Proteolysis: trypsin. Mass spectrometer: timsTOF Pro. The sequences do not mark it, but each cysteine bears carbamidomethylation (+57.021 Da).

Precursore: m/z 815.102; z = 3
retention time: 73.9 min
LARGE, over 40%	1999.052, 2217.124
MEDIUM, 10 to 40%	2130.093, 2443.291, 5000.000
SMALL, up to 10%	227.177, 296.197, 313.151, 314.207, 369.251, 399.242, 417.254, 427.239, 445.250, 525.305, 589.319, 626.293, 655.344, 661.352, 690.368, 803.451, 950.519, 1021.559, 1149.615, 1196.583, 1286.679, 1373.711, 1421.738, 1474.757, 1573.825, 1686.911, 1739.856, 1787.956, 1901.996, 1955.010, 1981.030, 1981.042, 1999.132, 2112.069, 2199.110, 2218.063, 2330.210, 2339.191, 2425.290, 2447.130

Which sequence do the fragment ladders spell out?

The precursor sits at m/z 815.102 with charge 3+, so the neutral mass is 2442.284 Da.

y ladder from the C-terminus, baseline water + proton = 19.018:
y ion 589.319: +570.301 = residues not identified by this step
y ion 690.368: +101.049 = T
y ion 803.451: +113.083 = L/I
y ion 950.519: +147.068 = F
y ion 1021.559: +71.040 = A
y ion 1149.615: +128.056 = Q
y ion 1286.679: +137.064 = H
y ion 1373.711: +87.032 = S
y ion 1474.757: +101.046 = T
y ion 1573.825: +99.068 = V
y ion 1686.911: +113.086 = L/I
y ion 1787.956: +101.045 = T
y ion 1901.996: +114.040 = N
y ion 1999.052: +97.056 = P
y ion 2130.093: +131.041 = M
y ion 2217.124: +87.031 = S
y ion 2330.210: +113.086 = L/I
Last y ion to MH+: 113.08 = L/I

In the b series, reading runs from the N-terminus and begins at a proton (1.007):
b2 227.177: +226.170 = possibly L/I + L/I
b3 314.207: +87.030 = S
b4 445.250: +131.043 = M

Together the steps give LLSMPNTLVTSHQAFLT[gap 570.301], with each open stretch written as its mass. I and L are not distinguished.

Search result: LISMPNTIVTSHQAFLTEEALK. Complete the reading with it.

- EEALK: calculated 570.301, observed 570.301
Whole peptide: calculated 2442.283 Da, measured 2442.284.

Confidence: near certain, 99%
Fragment annotation: b2 at 227.18, b3-H2O at 296.20, PNT internal at 313.15, b3 at 314.21, a4 at 417.25, b4-H2O at 427.24, b4 at 445.25, PNTIV internal at 525.31, y5 at 589.32, y6 at 690.37, y7 at 803.45, y8 at 950.52, y9 at 1021.56, y10 at 1149.62, y11 at 1286.68, y12 at 1373.71, y13 at 1474.76, y14 at 1573.83, y15 at 1686.91, y16 at 1787.96, y17 at 1902.00, y18-H2O at 1981.04, y18 at 1999.05, y19-H2O at 2112.07, y19 at 2130.09, y20-H2O at 2199.11, y20 at 2217.12, y21 at 2330.21, p at 2443.29